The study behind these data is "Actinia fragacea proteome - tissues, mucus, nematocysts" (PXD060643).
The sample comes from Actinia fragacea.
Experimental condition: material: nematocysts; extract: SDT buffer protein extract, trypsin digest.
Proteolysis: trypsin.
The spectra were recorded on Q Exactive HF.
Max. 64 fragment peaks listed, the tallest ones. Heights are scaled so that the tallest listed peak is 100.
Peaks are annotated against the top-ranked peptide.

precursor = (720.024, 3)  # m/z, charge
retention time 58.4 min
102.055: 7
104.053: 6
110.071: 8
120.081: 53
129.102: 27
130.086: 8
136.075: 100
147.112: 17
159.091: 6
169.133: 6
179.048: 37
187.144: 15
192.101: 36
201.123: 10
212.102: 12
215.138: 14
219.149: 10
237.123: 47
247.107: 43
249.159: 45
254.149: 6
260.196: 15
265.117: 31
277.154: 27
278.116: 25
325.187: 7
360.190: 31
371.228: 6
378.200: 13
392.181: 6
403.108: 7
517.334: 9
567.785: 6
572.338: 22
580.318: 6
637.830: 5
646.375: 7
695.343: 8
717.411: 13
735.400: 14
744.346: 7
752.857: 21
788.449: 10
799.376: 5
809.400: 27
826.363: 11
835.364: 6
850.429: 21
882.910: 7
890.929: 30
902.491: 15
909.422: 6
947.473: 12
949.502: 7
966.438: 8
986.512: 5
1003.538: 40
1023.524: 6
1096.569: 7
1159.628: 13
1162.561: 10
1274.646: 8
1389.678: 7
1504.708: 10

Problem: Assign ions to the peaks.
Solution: y_1 = 147.112, y_2 = 260.196, y_4 = 517.334, y_5 = 646.375, y_6 = 717.411, y_7 = 788.449, y_8 = 902.491, y_9 = 1003.538, y_11 = 1159.628, y_11++ = 580.318, y_12 = 1274.646, y_12++ = 637.830, y_13 = 1389.678, y_13++ = 695.343, y_14 = 1504.708, y_14++ = 752.857, y_15++ = 809.400, y_16++ = 890.929, y_17++ = 947.473, b_2 = 265.117, b_3 = 378.200, y_1-H2O = 129.102, y_1-NH3 = 130.086, y_3-H2O = 371.228, y_9-NH3 = 986.512, y_14-NH3++ = 744.346, b_2-H2O = 247.107, b_3-H2O = 360.190, a_2 = 237.123, TL-CO internal = 187.144, VT internal = 201.123, TL internal = 215.138, LY-CO internal = 249.159, LY internal = 277.154, YLD internal = 392.181, DDDG internal = 403.108, Imm-E = 102.055, Imm-Y = 136.075

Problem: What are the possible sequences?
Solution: YTLYLDDDGVTNAAEKELK
Posterior probability: 0.99

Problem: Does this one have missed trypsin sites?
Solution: 1 altogether: after K16.

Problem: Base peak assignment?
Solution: m/z 136.075 corresponds to Imm-Y, i.e. the immonium ion of tyrosine.